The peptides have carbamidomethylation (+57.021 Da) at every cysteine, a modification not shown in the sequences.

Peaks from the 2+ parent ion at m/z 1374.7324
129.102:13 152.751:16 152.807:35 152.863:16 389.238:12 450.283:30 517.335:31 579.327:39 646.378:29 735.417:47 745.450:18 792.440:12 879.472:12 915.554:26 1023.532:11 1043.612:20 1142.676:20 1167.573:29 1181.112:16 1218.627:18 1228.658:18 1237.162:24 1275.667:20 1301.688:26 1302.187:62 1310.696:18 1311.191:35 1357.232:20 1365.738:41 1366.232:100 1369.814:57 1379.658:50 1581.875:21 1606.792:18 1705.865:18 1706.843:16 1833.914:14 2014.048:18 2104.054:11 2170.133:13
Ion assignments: 1366.23 precursor-NH3 2+; 1302.19 y27-NH3 2+; 1369.81 y13; 1379.66 b15; 735.42 b7; 1365.74 precursor-H2O 2+; 579.33 b5; 1311.19 y27 2+ 13C; 517.34 y4; 450.28 b4; 1167.57 b13; 646.38 y5; 1301.69 b27 2+; 915.55 y8; 1237.16 b26 2+; 1581.88 y15; 1142.68 y10; 1043.61 y9; 2014.05 y21; 1218.63 y25 2+; 1705.87 b19; 1606.79 b18; 745.45 y6; 1228.66 b26-NH3 2+; 1310.70 y27 2+; 1833.91 b20; 129.10 y1-H2O; 2170.13 y23; 879.47 b9; 792.44 b8; 389.24 y3; 1023.53 b11
Assignment: KALHEGVGSGSGSPDGAVVQGLVEKLEK 99%
PTMs: none
Error: +1.8 ppm
Share of listed intensity explained: 86%
Organism: Homo sapiens
Measured neutral mass: 2747.450 Da
Residues whose order the peaks leave open: A2-L3, G6-V7, G10-S11, G12-S13, P14-D15, G16-V18, G21-L22

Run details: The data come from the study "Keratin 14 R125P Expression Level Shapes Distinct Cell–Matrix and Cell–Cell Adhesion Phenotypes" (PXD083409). Material from Homo sapiens was analysed. Sample details: material: integrin adhesion complexes from keratinocytes; time: 72 h culture; extract: DTBP-crosslinked integrin adhesion complex isolation, in-gel trypsin digestion. Cleavage enzyme: trypsin. Source instrument: Q Exactive HF.